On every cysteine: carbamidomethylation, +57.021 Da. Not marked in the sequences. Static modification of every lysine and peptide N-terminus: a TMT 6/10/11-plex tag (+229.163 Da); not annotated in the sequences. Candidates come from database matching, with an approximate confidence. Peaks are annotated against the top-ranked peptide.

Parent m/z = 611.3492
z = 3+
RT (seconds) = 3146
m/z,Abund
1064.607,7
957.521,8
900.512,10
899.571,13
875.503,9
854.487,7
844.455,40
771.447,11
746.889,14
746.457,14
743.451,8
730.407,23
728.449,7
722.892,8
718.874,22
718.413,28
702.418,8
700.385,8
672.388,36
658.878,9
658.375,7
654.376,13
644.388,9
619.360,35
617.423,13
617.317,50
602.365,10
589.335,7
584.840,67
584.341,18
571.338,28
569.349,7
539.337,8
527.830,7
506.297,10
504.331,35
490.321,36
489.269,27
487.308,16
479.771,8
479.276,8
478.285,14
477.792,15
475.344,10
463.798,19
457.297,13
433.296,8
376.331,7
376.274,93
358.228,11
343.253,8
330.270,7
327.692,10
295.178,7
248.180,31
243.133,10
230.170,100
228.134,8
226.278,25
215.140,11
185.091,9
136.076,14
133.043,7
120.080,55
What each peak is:
- cleaved tag, 230.170
- b2, 358.228
- y1, 376.274
- y2-NH3, 487.308
- b3, 489.269
- y2, 504.331
- a4, 589.335
- b4, 617.317
- y3, 617.423
- y9 2+, 672.388
- a5, 702.418
- y4-H2O, 728.449
- b5, 730.407
- y4, 746.457
- b6, 844.455
- y5, 875.503
- b7, 957.521
Shortlist:
  AGMQLNLEELQK [very high]
Mods: only the fixed ones
Chemical formula: C74[13C]8H140N18[15N]2O24S
Theoretical neutral mass: 1831.0279 Da
Precursor mass error: -1.2 ppm
Intensity explained: 41%
Observed mass: 1831.026 Da
Residues the ladder does not order: A1-G2

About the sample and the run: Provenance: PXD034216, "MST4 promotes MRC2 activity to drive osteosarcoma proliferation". The sample analysed here came from Homo sapiens. The sample: strain: SaOS-2; material: osteosarcoma cells; tmt mix: MST4 overexpression and empty vector control, three replicates each. Proteins were cut into peptides with trypsin. Setup: Orbitrap Fusion, HCD.